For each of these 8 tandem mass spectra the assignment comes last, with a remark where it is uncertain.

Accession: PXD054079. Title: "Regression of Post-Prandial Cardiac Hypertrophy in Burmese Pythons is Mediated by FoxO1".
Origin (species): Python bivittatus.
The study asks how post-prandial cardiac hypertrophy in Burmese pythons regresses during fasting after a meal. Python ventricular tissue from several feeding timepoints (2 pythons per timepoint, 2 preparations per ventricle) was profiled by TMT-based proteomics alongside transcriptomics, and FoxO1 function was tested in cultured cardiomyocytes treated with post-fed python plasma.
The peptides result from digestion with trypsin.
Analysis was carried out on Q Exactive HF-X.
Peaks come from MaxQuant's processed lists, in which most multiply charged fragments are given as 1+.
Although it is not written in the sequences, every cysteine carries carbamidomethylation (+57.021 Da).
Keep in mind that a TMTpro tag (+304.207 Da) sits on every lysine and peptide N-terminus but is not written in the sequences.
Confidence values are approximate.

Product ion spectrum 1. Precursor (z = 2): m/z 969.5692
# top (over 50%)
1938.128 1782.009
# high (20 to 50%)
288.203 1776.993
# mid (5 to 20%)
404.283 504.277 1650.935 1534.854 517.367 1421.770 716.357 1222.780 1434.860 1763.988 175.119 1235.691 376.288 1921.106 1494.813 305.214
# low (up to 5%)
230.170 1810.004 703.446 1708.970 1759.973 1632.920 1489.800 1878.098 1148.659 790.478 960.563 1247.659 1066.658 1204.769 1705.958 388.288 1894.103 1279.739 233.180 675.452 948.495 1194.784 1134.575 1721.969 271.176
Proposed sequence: VLWSKPDTDLR
Estimated probability: 0.99
Mods: only the fixed ones; Formula: C76[13C]14H146N18[15N]4O24; Calculated mass: 1937.1231 Da; Share of listed intensity explained: 69%; Stretches of unproven order: P6-D7, T8-D9
Ions assigned: y1 175.119; y2 288.203; y4 504.277; y6 716.357; y7 1148.659; y8 1235.691; y9 1421.770; y10 1534.854; b1 404.283; b2 517.367; b3 703.446; b4 790.478; b5 1222.780; b7 1434.860; b9 1650.935; y2-NH3 271.176; b5-H2O 1204.769; b9-H2O 1632.920; a1 376.288; a3 675.452; a5 1194.784; precursor-H2O^2+ 960.563; precursor 1938.128; tag ion 305.214

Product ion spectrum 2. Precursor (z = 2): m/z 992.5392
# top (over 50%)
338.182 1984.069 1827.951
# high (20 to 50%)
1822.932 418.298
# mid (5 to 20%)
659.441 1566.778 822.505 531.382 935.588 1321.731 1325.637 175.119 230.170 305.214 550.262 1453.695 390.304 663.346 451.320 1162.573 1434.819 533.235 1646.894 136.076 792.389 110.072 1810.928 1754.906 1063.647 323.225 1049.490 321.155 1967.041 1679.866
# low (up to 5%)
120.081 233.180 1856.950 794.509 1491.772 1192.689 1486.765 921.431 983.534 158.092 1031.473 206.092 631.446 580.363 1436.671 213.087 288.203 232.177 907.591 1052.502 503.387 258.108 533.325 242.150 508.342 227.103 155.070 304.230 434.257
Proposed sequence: LLQYIQEEIPDYR
Estimated probability: 0.99
Mods: only the fixed ones; Formula: C85[13C]7H143N19[15N]2O27; Calculated mass: 1983.0638 Da; Share of listed intensity explained: 70%; Stretches of unproven order: P10-D11
Ions assigned: y1 175.119; y2 338.182; y4 550.262; y5 663.346; y6 792.389; y7 921.431; y8 1049.490; y9 1162.573; y10 1325.637; y11 1453.695; y12 1566.778; b1 418.298; b2 531.382; b3 659.441; b4 822.505; b5 935.588; b6 1063.647; b7 1192.689; b8 1321.731; b9 1434.819; b11 1646.894; y1-NH3 158.092; y2-NH3 321.155; y4-NH3 533.235; y8-H2O 1031.473; y11-NH3 1436.671; a1 390.304; a2 503.387; a3 631.446; a4 794.509; a5 907.591; precursor-H2O^2+ 983.534; precursor 1984.069; int. PD 213.087; int. LQ 242.150; int. QE 258.108; Imm-Y 136.076; tag ion 305.214

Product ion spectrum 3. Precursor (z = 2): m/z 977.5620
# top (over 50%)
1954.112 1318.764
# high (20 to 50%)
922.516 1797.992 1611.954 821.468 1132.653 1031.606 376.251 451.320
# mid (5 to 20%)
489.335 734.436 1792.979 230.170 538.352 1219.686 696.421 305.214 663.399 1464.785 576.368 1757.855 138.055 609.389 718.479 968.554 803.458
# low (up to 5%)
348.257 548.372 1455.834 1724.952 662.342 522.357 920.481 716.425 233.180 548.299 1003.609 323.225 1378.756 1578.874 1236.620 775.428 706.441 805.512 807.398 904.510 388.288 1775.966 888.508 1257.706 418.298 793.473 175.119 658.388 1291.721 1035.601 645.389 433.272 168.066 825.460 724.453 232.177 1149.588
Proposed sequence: AISSASPLPESASK with an M+1 precursor
Estimated probability: 0.99
Mods: only the fixed ones; Formula: C73[13C]14H147N17[15N]4O28; Calculated mass: 1952.1076 Da; Share of listed intensity explained: 47%; Stretches of unproven order: none
Ions assigned: y1 451.320; y2 538.352; y3 609.389; y4 696.421; y5 825.460; y6 922.516; y7 1035.601; y8 1132.653; y9 1219.686; y12 1464.785; b1 376.251; b2 489.335; b3 576.368; b4 663.399; b5 734.436; b6 821.468; b8 1031.606; b10 1257.706; y6-H2O 904.510; b4-H2O 645.389; b5-H2O 716.425; b6-H2O 803.458; a1 348.257; a3 548.372; a5 706.441; a6 793.473; a8 1003.609; precursor-NH3^2+ 968.554; tag ion 305.214

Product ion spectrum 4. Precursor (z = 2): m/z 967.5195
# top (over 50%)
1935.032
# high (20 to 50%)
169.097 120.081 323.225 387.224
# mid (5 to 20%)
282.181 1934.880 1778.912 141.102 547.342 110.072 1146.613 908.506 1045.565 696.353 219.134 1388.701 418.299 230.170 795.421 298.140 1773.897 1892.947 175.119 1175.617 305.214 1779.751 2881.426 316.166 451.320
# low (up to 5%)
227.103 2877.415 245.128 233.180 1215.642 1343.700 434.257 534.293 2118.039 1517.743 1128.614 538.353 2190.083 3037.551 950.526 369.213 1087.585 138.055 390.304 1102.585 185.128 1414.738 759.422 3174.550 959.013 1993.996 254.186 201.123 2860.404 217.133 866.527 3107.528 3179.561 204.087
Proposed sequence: LEPDNVGVVVFGNDR
Estimated probability: 0.60
Next best: another sequence or form [0.40]
Ions assigned: y1 175.119; y11 1175.617; b1 418.299; b2 547.342; b4 759.422; b8 1128.614; a1 390.304; precursor-NH3^2+ 959.013; Imm-F 120.081; tag ion 305.214

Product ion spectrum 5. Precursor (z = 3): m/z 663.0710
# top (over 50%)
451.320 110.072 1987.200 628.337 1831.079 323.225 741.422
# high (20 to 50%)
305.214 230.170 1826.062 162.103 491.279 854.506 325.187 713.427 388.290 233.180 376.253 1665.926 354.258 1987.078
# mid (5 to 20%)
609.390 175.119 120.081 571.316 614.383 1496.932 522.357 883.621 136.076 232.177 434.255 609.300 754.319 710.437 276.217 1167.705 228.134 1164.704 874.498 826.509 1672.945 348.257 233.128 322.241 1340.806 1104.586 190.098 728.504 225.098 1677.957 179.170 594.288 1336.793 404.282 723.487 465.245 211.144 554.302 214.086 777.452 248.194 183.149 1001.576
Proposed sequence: AN[Deamidated]SAAGVLDKK
Estimated probability: 0.20
Next best: ADNLSDALKK [0.10]; another sequence or form [0.70]
Another sequence also explains some of the peaks.
Ions assigned, assuming the first: y1 451.320; y2 883.621; y9 1496.932; b1 376.253; b2 491.279; b9 1104.586; a1 348.257; precursor 1987.200; tag ion 305.214

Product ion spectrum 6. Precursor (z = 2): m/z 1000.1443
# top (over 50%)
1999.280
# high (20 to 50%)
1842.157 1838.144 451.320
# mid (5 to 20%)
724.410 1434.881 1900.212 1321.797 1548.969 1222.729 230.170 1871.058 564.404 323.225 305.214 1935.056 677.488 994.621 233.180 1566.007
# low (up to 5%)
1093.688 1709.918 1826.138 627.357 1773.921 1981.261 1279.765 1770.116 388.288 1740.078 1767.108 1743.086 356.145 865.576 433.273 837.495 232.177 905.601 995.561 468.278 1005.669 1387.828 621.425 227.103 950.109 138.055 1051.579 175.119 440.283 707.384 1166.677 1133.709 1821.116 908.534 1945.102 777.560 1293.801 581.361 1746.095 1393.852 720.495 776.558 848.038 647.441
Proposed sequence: QKEVEVLIK with an M+1 precursor
Estimated probability: 0.99
Mods: only the fixed ones; Formula: C73[13C]21H163N15[15N]6O24; Calculated mass: 1997.2706 Da; Share of listed intensity explained: 25%; Stretches of unproven order: none
Ions assigned: y1 451.320; y2 564.404; y3 677.488; y4 776.558; y5 905.601; y7 1133.709; y8 1566.007; b1 433.273; b2 865.576; b3 994.621; b4 1093.688; b5 1222.729; b6 1321.797; b7 1434.881; a6 1293.801; tag ion 305.214; y4 isotope 777.560

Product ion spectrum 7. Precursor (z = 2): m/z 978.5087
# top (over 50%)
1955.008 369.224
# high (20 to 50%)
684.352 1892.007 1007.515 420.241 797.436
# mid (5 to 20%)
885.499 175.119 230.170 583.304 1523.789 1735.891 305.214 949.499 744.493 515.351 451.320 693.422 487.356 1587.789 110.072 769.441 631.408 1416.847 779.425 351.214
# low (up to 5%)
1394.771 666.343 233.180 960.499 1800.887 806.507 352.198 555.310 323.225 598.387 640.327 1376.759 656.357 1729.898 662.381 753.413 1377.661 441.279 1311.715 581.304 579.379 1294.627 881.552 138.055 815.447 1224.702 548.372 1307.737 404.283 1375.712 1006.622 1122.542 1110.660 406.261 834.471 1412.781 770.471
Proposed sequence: PIM[Oxidation]ATDPLSEPDPPR
Estimated probability: 0.99
Mods: oxidation on M3; Formula: C79[13C]7H139N19[15N]2O28S; Calculated mass: 1954.9995 Da; Share of listed intensity explained: 38%; Stretches of unproven order: P1-I2, A4-T5, P7-E10, P11-D12
Ions assigned: y1 175.119; y3 369.224; y5 581.304; y9 1007.515; y10 1122.542; y12 1294.627; b2 515.351; b3 662.381; b5 834.471; b6 949.499; b10 1375.712; b12 1587.789; y3-H2O 351.214; y3-NH3 352.198; y13-CH4SO 1377.661; b3-CH4SO 598.387; b5-CH4SO 770.471; b6-CH4SO 885.499; b10-CH4SO 1311.715; b12-CH4SO 1523.789; a2 487.356; tag ion 305.214

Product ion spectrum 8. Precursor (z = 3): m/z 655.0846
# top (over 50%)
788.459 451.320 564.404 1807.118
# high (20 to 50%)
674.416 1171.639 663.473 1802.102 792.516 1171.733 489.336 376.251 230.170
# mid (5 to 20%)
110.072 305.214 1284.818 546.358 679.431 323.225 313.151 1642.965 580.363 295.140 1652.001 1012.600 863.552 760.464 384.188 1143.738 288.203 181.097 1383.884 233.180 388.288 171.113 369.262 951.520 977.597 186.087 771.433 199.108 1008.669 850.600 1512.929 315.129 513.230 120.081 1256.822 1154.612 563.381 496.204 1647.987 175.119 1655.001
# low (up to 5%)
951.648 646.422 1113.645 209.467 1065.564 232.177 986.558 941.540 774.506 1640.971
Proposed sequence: KITGYIVEK
Estimated probability: 0.99
Mods: only the fixed ones; Formula: C73[13C]21H158N14[15N]6O23; Calculated mass: 1962.2335 Da; Share of listed intensity explained: 27%; Stretches of unproven order: none
Ions assigned: y1 451.320; y2 580.363; y3 679.431; y4 792.516; y6 1012.600; y7 1113.645; b1^2+ 369.262; b2 850.600; b3 951.648; b4 1008.669; b5 1171.733; b6 1284.818; b7 1383.884; b8 1512.929; y4-H2O 774.506; a5 1143.738; a6 1256.822; tag ion 305.214